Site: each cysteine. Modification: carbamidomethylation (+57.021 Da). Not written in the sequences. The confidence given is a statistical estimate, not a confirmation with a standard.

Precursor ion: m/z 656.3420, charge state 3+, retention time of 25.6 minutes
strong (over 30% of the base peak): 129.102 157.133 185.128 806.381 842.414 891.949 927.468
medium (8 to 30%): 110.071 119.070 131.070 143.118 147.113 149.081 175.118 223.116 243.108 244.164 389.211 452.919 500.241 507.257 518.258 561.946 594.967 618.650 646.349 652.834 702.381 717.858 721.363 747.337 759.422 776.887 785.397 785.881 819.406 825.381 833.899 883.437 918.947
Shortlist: {"IAVNQHMREEIKENQK": "firm, 99%"}
Modified residues: none; Theoretical neutral mass: 1966.0054 Da; Explained intensity: 66%; Backbone bonds with an ion: 10 of 15; Protein: UDP-glucose:glycoprotein glucosyltransferase 2 (UGGT2, Q9NYU1); Residues: 349-364; Organism: Homo sapiens
What each peak is: 185.128 -> b2, 842.414 -> y13^2, 891.949 -> y14^2, 157.133 -> a2, 927.468 -> y15^2, 129.102 -> y1-H2O, 833.899 -> y13-NH3^2, 721.363 -> y11^2, 389.211 -> y3, 518.258 -> y4, 618.650 -> y15^3, 646.349 -> y5, 918.947 -> y15-NH3^2, 652.834 -> y10^2, 785.397 -> y12^2, 883.437 -> y14-NH3^2, 776.887 -> y12-NH3^2, 561.946 -> y13^3, 110.071 -> H immonium, 147.113 -> y1, 594.967 -> y14^3, 500.241 -> y4-H2O, 243.108 -> int. NQ

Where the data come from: In terms of species, the sample is from Homo sapiens. The sample: material: cultured cells incubated with human plasma; treatment: human plasma and biotin (TurboID proximity labeling); extract: streptavidin pull-down of biotinylated proteins. The peptides result from digestion with trypsin. For these measurements the instrument was Q Exactive and fragmentation was done by HCD.